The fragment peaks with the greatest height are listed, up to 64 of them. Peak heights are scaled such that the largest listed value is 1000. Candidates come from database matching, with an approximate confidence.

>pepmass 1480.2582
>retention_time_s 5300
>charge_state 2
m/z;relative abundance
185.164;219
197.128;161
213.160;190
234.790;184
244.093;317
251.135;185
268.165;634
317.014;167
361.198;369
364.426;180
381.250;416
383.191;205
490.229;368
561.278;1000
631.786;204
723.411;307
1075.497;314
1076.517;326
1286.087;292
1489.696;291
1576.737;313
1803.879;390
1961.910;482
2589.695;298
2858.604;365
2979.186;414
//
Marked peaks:
a2+ 185.16
b2+ 213.16
internal-PVA 268.17
y2+ 361.20
internal-PVAI 381.25
internal-DPVA 383.19
y4+ 561.28
b7+ 723.41
y14+ 1489.70
y15+ 1576.74
Peptide: VIQDPVAIYSALLSGEIDAASVADAEWR
Estimated probability: 0.90
Lower-ranked matches: none close
Modified residues: none
Chemical formula: C132H207N33O44
Cleavages seen: 6 of 27
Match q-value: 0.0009
Order taken from the database: V1-I2, Q3-A7, I8-L13, G15-D24, A25-E26, W27-R28

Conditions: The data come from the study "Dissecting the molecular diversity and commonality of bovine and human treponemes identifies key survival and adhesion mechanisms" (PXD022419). Sample conditions: organism: Treponema pedis; material: cell pellet. Digestion protease: trypsin. Recorded on Q Exactive.